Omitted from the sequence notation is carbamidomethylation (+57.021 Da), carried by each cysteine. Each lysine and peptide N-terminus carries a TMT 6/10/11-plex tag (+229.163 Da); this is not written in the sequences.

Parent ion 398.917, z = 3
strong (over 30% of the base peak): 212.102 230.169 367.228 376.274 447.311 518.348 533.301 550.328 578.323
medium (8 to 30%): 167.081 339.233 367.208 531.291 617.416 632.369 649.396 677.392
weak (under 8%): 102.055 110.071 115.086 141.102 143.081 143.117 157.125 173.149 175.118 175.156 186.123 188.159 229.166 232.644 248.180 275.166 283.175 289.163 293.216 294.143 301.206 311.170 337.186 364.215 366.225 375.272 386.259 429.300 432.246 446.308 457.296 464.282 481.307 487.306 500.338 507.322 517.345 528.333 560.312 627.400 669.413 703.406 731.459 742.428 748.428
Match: HPNVAAK
Reliability: near certain, 99%
Alternatives: none in contention
Chemical formula: C48[13C]8H93N13[15N]2O13
Monoisotopic mass: 1193.7286 Da
Matched intensity: 76%
Backbone bonds with an ion: 6 of 6
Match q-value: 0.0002
Organism: Nematostella vectensis
Fragment assignments:
376.274 → y1+
447.311 → y2+
518.348 → y3+
617.416 → y4+
731.459 → y5+
367.228 → b1+
464.282 → b2+
232.644 → b2++
578.323 → b3+
677.392 → b4+
748.428 → b5+
429.300 → y2-H2O+
500.338 → y3-H2O+
560.312 → b3-H2O+
339.233 → a1+
550.328 → a3+
649.396 → a4+
115.086 → internal AA-CO
143.081 → internal AA
212.102 → internal PN
311.170 → internal PNV
110.071 → immonium H
230.169 → intact tag

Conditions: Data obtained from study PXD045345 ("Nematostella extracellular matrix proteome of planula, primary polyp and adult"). Sample source (organism): Nematostella vectensis. Conditions of this sample: material: decellularized mesoglea (extracellular matrix). Digestion: trypsin. Acquisition instrument: Q Exactive.